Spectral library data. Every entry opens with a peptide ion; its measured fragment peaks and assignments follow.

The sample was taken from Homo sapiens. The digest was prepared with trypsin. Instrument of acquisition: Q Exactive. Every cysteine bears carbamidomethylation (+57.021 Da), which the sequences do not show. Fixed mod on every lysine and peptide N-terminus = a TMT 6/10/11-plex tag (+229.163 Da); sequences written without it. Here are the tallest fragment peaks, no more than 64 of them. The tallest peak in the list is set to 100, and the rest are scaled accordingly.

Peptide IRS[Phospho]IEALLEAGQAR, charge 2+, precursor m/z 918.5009
112.087 10 immonium R-NH3
115.086 19
120.080 18
136.075 20
138.055 15
141.423 8
147.253 7
152.294 8
158.092 9 y1-NH3
169.133 15
175.119 58 y1
175.156 8
176.159 22
177.102 7
183.149 10
186.087 9
188.159 14
203.899 10
230.170 100 tag ion
242.874 8
243.026 9
246.156 10 y2
248.180 22
254.292 8
257.124 18 internal AGQ
269.564 10
288.101 9
315.260 11 a1
343.254 20 b1
376.275 31
390.225 10
457.333 32
457.399 10
472.297 10
489.358 15
499.356 21 b2
502.273 43 y5
522.341 8
554.360 12 b8-H3PO4^2
568.376 21 b3-H3PO4
614.212 9
618.876 15 b9-H3PO4^2
744.403 13 y7
828.512 11
860.999 28
869.513 57 p-H3PO4^2
878.517 74
928.521 28 y9
1000.401 9
1003.138 9
1170.643 12 y11
1236.026 10
1239.667 23 y12-H3PO4
1563.863 16
How sure: near certain, 99%

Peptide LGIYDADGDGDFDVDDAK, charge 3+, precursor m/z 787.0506
120.081 99 immonium F
136.075 24 immonium Y
145.060 9 internal DG-CO
153.102 9
157.097 7
167.081 8
173.055 20 internal DG
175.119 16
176.159 11
181.097 8
183.149 11
185.092 10
187.071 12 internal DA
187.107 19
188.159 10
213.087 8
224.102 8
230.170 83 tag ion
235.107 16 internal DF-CO
263.102 18 internal DF
279.097 13 internal YD
288.082 12 internal DGD
294.181 16
315.259 12 a1
340.161 8
343.253 23 b1
345.104 7 internal DGDG
359.212 27
371.155 8
376.275 49 y1
400.275 51 b2
411.198 9
447.312 82 y2
472.295 48
485.363 29 a3
513.358 75 b3
543.370 9
562.339 46 y3
570.358 8
571.364 55
600.382 7
648.427 12 a4
672.413 10
676.420 33 b4
677.365 76 y4
699.403 11
700.406 93
714.425 8
776.433 27 y5
791.448 100 b5
797.459 11
811.476 65
862.483 19 b6
882.509 29
891.459 21 y6
910.540 8
977.512 40 b7
993.579 18
1011.553 9
1068.577 24
1149.561 13 b9
1155.609 25
1252.664 13
1321.608 16 b11
How sure: near certain, 99%

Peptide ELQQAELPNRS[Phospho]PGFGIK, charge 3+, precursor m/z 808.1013
110.071 9
120.081 5 immonium F
159.091 10
173.149 11
175.156 4
186.153 11
188.159 5
198.135 8
212.103 8 internal PN
230.170 100 tag ion
248.180 9
326.182 4
331.217 24 a1
351.177 6
359.212 54 b1
364.709 5
376.275 46 y1
400.228 5
444.301 11 a2
472.296 26 b2
489.319 5
489.355 8 y2
546.380 23 y3
572.360 7 a3
593.854 6
600.354 28 b3
617.382 5
640.323 8
651.379 5
691.392 5
693.441 9
698.915 5 y11-H3PO4^2
699.417 7 y11-H3PO4^2+i
704.890 5 b10^2
705.390 6 b10^2+i
707.919 5
708.423 6
728.412 26 b4
734.899 5
739.401 13 b11-H3PO4^2
750.469 10 y5
753.406 5
775.440 13 p-H3PO4^3
775.775 33 p-H3PO4^3+i
776.096 15
781.431 10 b5-H2O
781.778 33
782.101 16
799.450 25 b5
800.440 9
847.522 35 y6
900.483 9
901.501 5
916.525 5
927.488 6
928.475 49
929.495 21
984.026 6
1041.556 17
1084.573 6
1085.074 11
1093.581 5
1094.080 8
1284.705 5
How sure: near certain, 99%

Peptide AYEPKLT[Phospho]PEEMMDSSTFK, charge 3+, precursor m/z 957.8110
115.011 4
115.349 5
120.080 6 immonium F
136.075 4 immonium Y
138.054 6
157.963 4
168.264 4
169.133 6
173.149 11
175.118 5
186.153 10
188.160 4
194.111 4
198.917 4
223.804 4
230.170 100 tag ion
248.180 9
268.716 4
273.212 11 a1
282.144 4
295.510 4
296.328 4
301.207 21 b1
356.145 5 internal PEE
376.275 28 y1
386.259 8
400.149 4
405.587 4
436.276 7 a2
445.725 4
454.470 5
455.316 6
464.271 13 b2
487.265 4
523.344 7 y2
524.315 14 b5^2
565.318 10 a3
580.857 10 b6^2
593.311 22 b3
622.374 25 b7-H3PO4^2
622.875 35 b7-H3PO4^2+i
625.768 5
651.440 7
681.609 5
711.422 5 y4
798.456 13 y5
913.480 11 y6
925.482 8
925.818 15
974.969 5
1089.623 7
1091.959 5
1318.441 5
1319.159 6
How sure: near certain, 99%

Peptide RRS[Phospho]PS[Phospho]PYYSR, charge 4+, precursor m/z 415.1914
112.087 14 immonium R-NH3
115.086 13
116.070 12
119.049 10
136.076 100 immonium Y
139.086 6
158.092 28 y1-NH3
167.081 21
172.130 28
175.119 52 y1
181.462 14 b2^3
195.138 12
201.141 7
202.152 8
204.469 26
222.157 11
223.107 8 internal YS-CO
227.796 9
230.170 8 tag ion
232.820 9
233.128 27 internal PY-CO
236.820 14
237.128 7 b3^3
241.181 6
241.673 9
242.824 7
245.124 28 y2-NH3
247.196 10
249.178 8
250.678 26
251.102 7 internal YS
259.827 28
261.123 9 internal PY
262.151 48 y2
263.175 7 b2-NH3^2
265.831 39
271.689 16 b2^2
276.184 7
277.171 10
282.847 10
283.176 8
288.850 11
292.178 14
292.486 53
297.195 8
297.686 29
299.139 12
306.200 49 b3-H3PO4^2
344.249 10
346.213 6
380.724 14
386.270 14 b1
389.237 20
389.729 16
390.177 7
398.243 16
403.297 8
407.203 12 y3-H2O
408.186 12 y3-NH3
425.213 79 y3
429.713 12
438.225 47 b5-H3PO4^2
588.276 41 y4
685.329 27 y5
How sure: near certain, 99%

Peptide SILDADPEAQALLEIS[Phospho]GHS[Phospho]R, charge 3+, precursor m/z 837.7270
110.071 10 immonium H
120.081 15
155.081 4
175.118 9 y1
185.091 3
187.070 4 internal DA
188.158 3
197.128 3
199.107 12 internal PE-CO
200.103 9 internal AQ
224.131 3
227.102 38 internal PE
230.170 21 tag ion
244.140 5 y2-H3PO4
264.134 3
271.140 4 internal AQA
284.124 3 internal ADP
297.154 4
298.139 11 internal PEA
315.166 4
317.202 13 b1
321.165 3
324.206 3
343.253 4
376.275 9
381.198 3 y3-H3PO4
402.290 5 a2
414.290 3
426.198 8 internal PEAQ
428.464 3
430.286 11 b2
438.221 7 y4-H3PO4
458.943 3
483.313 4
484.278 3
492.299 3
507.243 8
525.253 3
543.371 11 b3
567.298 3
571.297 3
576.394 4
579.334 5
620.323 18
638.338 3
658.396 41 b4
692.420 3
729.433 15 b5
731.359 9
749.371 14
826.448 5 b6-H2O
843.458 4
844.459 100 b6
862.456 14
880.459 6
910.470 3
959.520 4
975.535 9
993.545 5
1046.569 13
1070.556 7 b8
1091.532 3
1141.598 4 b9
2152.313 4
How sure: near certain, 99%